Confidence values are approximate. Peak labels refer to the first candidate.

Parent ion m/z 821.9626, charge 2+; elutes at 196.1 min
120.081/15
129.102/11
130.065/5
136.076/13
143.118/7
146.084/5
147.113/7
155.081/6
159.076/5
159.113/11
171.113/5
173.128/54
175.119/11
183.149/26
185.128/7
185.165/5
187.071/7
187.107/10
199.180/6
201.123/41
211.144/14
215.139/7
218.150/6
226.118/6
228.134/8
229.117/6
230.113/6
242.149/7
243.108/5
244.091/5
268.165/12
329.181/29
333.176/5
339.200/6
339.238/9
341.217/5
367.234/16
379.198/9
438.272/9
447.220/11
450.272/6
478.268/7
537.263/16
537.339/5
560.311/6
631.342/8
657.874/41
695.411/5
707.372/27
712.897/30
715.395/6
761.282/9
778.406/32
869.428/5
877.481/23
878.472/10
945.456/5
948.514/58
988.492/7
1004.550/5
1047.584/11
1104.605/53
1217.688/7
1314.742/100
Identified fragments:
m/z 120.081: F immonium
m/z 129.102: y1-H2O+
m/z 143.118: internal-IG-CO
m/z 147.113: y1+
m/z 159.076: internal-GE-CO
m/z 171.113: internal-IG
m/z 173.128: a2+
m/z 183.149: internal-PI-CO
m/z 187.071: internal-GE
m/z 201.123: b2+
m/z 211.144: internal-PI
m/z 226.118: internal-QP
m/z 228.134: internal-GVA
m/z 242.149: internal-LQ
m/z 268.165: internal-PIG
m/z 329.181: b3+
m/z 333.176: y3+
m/z 339.200: internal-LQP
m/z 341.217: internal-IGVA
m/z 367.234: internal-PIGV
m/z 438.272: internal-PIGVA
m/z 537.263: y5+
m/z 537.339: internal-PIGVAV
m/z 657.874: y14++
m/z 695.411: b7+
m/z 707.372: y7+
m/z 712.897: y15-H2O++
m/z 778.406: y8+
m/z 877.481: y9+
m/z 948.514: y10+
m/z 1047.584: y11+
m/z 1104.605: y12+
m/z 1217.688: y13+
m/z 1314.742: y14+
Peptide call: SLQPIGVAVAGLGFGEK
Probability correct: 0.99
Formula: C75H123N19O22; Calculated mass: 1641.9090 Da; Mass error: +1.0 ppm; Intensity explained: 76%; Bond coverage: 12 of 16; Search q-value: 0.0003; Order taken from the database: S1-L2, G11-L12, G13-F14, G15-E16

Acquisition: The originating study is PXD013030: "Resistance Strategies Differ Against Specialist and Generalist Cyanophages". Conditions of this sample: organism: Synechococcus; treatment: cyanophage infection. Digestion enzyme: trypsin. These are HCD spectra acquired on Q Exactive.